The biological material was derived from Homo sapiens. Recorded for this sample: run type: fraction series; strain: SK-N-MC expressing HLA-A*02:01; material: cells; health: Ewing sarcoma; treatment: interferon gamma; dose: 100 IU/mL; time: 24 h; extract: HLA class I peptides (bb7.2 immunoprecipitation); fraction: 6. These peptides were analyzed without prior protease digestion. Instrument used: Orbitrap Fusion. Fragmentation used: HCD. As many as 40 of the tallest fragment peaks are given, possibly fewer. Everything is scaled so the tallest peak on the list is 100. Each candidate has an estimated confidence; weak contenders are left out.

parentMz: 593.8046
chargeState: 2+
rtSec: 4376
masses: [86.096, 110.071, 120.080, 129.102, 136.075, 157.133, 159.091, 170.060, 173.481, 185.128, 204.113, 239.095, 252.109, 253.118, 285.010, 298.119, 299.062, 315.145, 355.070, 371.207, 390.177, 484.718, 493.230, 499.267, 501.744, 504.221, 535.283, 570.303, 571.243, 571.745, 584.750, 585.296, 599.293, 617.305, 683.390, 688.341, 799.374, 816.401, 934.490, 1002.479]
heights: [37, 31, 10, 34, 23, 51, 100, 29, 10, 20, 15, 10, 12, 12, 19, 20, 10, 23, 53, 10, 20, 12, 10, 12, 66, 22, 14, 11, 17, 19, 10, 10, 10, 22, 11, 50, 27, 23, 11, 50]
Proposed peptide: AIWQALNHYA (confident)
Formula: C56H79N15O14 | Calculated mass: 1185.5931 Da | Backbone bonds with an ion: 7 of 9 | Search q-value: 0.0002 | Species: Homo sapiens | Neutral mass: 1185.595 Da | Residues whose order the peaks leave open: A1-I2, Y9-A10
Fragment annotation:
86.096  imm(L/I)
110.071  imm(H)
136.075  imm(Y)
157.133  a(2)
159.091  imm(W)
185.128  b(2)
252.109  internal NH
253.118  y(2)
315.145  internal WQ
371.207  b(3)
390.177  y(3)
493.230  y(8)-NH3++
499.267  b(4)
501.744  y(8)++
504.221  y(4)
570.303  b(5)
585.296  precursor-NH3++
617.305  y(5)
683.390  b(6)
688.341  y(6)
799.374  y(7)-NH3
816.401  y(7)
934.490  b(8)
1002.479  y(8)